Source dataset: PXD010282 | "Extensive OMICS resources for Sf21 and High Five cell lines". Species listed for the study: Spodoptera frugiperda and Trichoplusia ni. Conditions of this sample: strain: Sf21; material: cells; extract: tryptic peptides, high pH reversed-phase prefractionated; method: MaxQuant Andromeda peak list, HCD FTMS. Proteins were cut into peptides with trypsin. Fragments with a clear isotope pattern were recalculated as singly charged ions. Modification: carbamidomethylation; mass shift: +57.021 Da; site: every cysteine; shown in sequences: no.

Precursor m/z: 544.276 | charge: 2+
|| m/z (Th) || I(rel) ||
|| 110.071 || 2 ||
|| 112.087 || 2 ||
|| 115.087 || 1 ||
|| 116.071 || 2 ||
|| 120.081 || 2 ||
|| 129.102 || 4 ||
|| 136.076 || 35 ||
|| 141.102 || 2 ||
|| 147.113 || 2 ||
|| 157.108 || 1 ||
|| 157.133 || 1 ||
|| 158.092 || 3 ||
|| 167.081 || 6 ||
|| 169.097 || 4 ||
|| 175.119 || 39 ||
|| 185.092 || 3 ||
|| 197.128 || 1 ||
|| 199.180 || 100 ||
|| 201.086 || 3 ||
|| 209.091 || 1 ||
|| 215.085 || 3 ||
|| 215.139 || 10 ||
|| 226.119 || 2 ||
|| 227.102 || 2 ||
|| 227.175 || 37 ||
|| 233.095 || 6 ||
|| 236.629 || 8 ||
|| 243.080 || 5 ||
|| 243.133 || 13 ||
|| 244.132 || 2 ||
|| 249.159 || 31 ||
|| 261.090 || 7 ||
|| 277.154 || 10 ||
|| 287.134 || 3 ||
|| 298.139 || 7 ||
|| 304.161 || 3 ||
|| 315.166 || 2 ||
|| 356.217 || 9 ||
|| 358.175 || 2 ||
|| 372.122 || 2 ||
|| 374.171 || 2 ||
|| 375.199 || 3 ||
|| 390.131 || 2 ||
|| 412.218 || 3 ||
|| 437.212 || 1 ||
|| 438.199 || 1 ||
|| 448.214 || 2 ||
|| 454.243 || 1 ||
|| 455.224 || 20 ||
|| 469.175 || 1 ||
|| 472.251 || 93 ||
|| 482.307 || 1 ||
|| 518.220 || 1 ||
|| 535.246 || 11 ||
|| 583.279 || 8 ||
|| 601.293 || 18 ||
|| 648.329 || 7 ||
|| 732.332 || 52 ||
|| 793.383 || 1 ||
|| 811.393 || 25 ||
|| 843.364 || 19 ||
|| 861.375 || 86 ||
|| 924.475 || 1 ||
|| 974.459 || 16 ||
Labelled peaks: y1 175.119, y2 304.161, y3 375.199, y4 472.251, y4++ 236.629, y5 601.293, y6 732.332, y7 861.375, y8 974.459, b2 227.175, b3 356.217, y1-H2O 157.108, y1-NH3 158.092, y2-NH3 287.134, y3-NH3 358.175, y4-H2O 454.243, y4-NH3 455.224, y5-H2O 583.279, y7-H2O 843.364, a2 199.180, PA-CO internal 141.102, PA internal 169.097, AE internal 201.086, EP-H2O internal 209.091, LE-CO internal 215.139, EP internal 227.102, EM-CO internal 233.095, EM-H2O internal 243.080, LE internal 243.133, EM internal 261.090, EPA internal 298.139, EME-H2O internal 372.122, LEM internal 374.171, EME internal 390.131, R-NH3 immonium 112.087
Assignment: LLEMEPAER
Conf.: 0.99
PTMs: none | Molecular formula: C46H78N12O16S | Calculated mass: 1086.5379 Da | Matched intensity: 78% | Cleavages seen: 8 of 8 | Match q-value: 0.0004 | Order taken from the database: none